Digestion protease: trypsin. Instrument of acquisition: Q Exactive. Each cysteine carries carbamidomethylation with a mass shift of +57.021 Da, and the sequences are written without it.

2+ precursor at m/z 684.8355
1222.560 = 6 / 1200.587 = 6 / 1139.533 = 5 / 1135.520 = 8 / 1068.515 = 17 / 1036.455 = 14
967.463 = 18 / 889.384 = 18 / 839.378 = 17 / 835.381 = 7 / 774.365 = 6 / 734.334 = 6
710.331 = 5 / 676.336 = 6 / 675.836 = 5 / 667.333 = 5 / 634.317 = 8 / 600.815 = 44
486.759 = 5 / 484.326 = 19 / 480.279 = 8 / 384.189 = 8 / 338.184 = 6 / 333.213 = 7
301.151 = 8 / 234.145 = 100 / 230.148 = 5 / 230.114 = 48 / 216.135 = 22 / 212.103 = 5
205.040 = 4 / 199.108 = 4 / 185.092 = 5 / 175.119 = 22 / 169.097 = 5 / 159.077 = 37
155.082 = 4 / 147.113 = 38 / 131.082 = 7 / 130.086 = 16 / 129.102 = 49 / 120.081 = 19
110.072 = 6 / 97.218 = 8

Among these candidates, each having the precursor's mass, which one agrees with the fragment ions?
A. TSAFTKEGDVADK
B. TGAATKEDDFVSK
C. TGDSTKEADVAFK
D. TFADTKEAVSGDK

B, sequence TGAATKEDDFVSK. b and y ion matches: 3 for A, 17 for B, 4 for C and 3 for D.

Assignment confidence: confident, 99%
Assigned peaks: y(1) (147.113), y(2) (234.145), y(3) (333.213), y(4) (480.279), y(6) (710.331), y(7) (839.378), y(8) (967.463), y(9) (1068.515), y(12)++ (634.317), b(2) (159.077), b(3) (230.114), b(4) (301.151), b(8) (774.365), b(9) (889.384), b(10) (1036.455), b(11) (1135.520), b(12) (1222.560), y(1)-H2O (129.102), y(1)-NH3 (130.086), y(2)-H2O (216.135), b(3)-H2O (212.103), b(5)-H2O (384.189), a(2) (131.082), prec-H2O++ (675.836), TK internal (230.148), Imm-F (120.081), prec-H2O++ isotope (676.336)